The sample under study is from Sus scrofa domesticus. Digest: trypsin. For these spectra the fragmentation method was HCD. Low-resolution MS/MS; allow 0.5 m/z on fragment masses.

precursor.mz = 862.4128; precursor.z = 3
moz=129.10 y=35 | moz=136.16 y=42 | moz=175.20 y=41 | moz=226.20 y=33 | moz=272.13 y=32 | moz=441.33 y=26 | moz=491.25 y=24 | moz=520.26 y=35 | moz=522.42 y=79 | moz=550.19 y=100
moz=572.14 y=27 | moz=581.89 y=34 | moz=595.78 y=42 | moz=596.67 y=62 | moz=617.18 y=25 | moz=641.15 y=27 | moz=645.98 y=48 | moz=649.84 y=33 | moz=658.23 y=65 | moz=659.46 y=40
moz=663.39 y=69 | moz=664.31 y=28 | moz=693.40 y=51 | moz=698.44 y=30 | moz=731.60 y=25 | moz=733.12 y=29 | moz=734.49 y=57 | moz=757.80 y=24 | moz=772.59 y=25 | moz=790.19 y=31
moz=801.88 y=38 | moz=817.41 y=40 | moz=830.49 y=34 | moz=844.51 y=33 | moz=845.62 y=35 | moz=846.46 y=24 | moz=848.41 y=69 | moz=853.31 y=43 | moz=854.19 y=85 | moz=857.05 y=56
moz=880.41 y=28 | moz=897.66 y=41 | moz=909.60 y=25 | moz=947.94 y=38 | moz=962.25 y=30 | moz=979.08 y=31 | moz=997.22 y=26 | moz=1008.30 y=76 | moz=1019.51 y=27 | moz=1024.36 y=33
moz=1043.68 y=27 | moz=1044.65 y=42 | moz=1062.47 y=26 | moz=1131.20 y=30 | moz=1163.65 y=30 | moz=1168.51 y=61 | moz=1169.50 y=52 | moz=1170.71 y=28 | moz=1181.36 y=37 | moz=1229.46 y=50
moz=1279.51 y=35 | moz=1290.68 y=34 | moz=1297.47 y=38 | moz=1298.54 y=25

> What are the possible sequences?
KPPRSNSLYFVQC(+57.02)C(+57.02)NAITC(+57.02)NR (prob. 0.99)

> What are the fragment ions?
immonium Y: 136.16
y1: 175.20
b2: 226.20
b9^2: 522.42
y4: 550.19
b10^2: 595.78
y5: 663.39
y5 iso1: 664.31
y11^2: 698.44
y6: 734.49
y7: 848.41
y13^2: 853.31
b8: 880.41
b16^2: 962.25
b9: 1043.68
y9: 1168.51
y9 iso1: 1169.50
y20^2: 1229.46